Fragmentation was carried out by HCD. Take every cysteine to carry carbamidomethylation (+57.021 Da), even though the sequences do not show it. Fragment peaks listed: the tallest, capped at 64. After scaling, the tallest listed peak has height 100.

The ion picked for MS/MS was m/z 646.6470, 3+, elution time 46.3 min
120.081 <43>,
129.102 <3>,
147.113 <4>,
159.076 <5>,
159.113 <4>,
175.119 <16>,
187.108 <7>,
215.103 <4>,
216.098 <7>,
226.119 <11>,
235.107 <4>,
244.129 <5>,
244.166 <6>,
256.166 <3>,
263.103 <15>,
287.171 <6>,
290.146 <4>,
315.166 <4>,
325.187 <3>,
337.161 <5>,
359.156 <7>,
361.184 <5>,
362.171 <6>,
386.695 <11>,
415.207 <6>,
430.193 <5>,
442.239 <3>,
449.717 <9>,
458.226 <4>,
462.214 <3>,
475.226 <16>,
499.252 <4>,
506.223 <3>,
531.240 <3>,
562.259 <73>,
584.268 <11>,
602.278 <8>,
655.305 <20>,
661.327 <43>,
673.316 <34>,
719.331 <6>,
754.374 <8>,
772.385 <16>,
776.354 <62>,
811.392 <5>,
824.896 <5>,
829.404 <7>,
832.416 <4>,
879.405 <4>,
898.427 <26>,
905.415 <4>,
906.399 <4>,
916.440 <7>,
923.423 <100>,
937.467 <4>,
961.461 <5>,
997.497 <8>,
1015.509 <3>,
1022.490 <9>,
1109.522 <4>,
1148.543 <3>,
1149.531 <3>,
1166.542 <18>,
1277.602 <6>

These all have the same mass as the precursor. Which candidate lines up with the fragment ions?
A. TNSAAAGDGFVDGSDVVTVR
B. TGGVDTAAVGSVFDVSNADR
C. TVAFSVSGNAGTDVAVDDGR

Best fit: B
Matches among the b and y ions: 2 for A, 24 for B and 1 for C.

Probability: 0.99
Assigned peaks:
120.081 imm(F)
159.076 b2
159.113 internal SV-CO
175.119 y1
187.108 internal SV
215.103 internal VD
216.098 b3
226.119 internal TAA-H2O
235.107 internal FD-CO
244.129 internal TAA
263.103 internal FD
287.171 a4
290.146 y2
315.166 b4
359.156 internal DTAA
361.184 y3
362.171 internal VFD
430.193 b5
462.214 y8^2+
475.226 y4
531.240 b6
562.259 y5
584.268 b7-H2O
602.278 b7
655.305 b8-H2O
661.327 y6
673.316 b8
754.374 b9-H2O
772.385 b9
776.354 y7
811.392 b10-H2O
829.404 b10
898.427 b11-H2O
905.415 y8-H2O
906.399 y8-NH3
916.440 b11
923.423 y8
997.497 b12-H2O
1015.509 b12
1022.490 y9
1109.522 y10
1148.543 y11-H2O
1166.542 y11
1277.602 b14